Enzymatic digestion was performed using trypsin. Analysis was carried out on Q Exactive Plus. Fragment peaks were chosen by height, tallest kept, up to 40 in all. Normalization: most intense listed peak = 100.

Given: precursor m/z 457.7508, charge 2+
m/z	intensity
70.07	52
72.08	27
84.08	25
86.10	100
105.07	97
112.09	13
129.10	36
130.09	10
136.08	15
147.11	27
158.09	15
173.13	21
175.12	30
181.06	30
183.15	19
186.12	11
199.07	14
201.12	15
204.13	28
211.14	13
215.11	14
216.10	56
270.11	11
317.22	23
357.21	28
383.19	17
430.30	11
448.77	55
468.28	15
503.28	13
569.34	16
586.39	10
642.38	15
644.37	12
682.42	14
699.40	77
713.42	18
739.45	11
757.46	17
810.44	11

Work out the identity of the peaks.
70.07 is P immonium, 84.08 is K-17 immonium, 86.10 is L/I immonium, 129.10 is y1-18, 130.09 is y1-17, 147.11 is y1, 186.12 is y2-18, 199.07 is b2-17, 204.13 is y2, 216.10 is b2, 270.11 is internal GPD, 317.22 is y3, 383.19 is internal GPDL, 430.30 is y4, 642.38 is y6, 699.40 is y7, 810.44 is y8-17

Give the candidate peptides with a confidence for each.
{"SQGPDLLGK": "99%"}
Probably co-isolated: RLEVALGR, charge 2, m/z 457.28; its peaks: 175.12 is y1, 569.34 is b5, 644.37 is y6, 682.42 is b6, 739.45 is b7, 757.46 is y7